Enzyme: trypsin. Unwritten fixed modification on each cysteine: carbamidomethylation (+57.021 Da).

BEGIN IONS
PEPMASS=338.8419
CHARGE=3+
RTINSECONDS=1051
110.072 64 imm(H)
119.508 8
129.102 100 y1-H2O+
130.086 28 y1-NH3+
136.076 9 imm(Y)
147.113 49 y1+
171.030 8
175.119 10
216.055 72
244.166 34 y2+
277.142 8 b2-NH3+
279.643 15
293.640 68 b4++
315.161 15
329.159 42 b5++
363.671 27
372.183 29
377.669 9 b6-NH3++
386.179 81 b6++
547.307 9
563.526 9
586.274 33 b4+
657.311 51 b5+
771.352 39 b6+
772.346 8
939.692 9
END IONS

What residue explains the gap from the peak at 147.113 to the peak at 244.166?
The gap comes to 97.053. The residue that fits is proline (P), residue mass 97.053.

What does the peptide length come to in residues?
8 residues long.

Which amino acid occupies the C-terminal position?
Lysine, K.

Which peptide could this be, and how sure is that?
HRYEANPK
Probability: 99%

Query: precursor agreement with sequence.
By calculation the m/z is 338.8420, which means an error of -0.4 ppm.

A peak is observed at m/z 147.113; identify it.
The signal at m/z 147.113 is annotated y1+: the last residue (K), charge 1+.

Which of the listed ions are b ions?
b4, b5 and b6.